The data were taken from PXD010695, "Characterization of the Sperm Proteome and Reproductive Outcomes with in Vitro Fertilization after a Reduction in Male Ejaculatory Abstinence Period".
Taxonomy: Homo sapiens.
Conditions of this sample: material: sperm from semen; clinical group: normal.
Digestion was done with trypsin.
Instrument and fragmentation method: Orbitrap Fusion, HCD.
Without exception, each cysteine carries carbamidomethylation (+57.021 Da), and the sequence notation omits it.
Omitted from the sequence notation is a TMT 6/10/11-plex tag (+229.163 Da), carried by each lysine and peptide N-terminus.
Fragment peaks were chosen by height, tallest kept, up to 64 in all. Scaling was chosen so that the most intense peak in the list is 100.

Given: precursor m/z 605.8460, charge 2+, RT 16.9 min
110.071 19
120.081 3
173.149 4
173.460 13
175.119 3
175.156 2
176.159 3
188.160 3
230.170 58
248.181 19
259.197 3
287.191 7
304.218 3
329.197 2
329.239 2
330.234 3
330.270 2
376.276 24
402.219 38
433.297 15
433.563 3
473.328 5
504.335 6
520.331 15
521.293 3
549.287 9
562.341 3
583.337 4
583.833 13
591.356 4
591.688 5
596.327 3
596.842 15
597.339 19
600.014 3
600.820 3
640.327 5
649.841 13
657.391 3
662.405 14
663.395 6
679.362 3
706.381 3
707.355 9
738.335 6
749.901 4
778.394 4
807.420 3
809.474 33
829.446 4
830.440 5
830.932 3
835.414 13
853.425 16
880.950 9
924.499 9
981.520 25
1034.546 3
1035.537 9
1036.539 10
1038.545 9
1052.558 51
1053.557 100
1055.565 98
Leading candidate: GNFTEGK
Probability: 80%
Peak labels: 376.276 [y(1)]; 433.297 [y(2)]; 562.341 [y(3)]; 924.499 [y(6)]; 287.191 [b(1)]; 778.394 [b(5)]; 835.414 [b(6)]; 259.197 [a(1)]; 807.420 [a(6)]; 596.842 [p-H2O++]; 120.081 [Imm-F]; 230.170 [intact tag]; 597.339 [p-H2O++ iso1]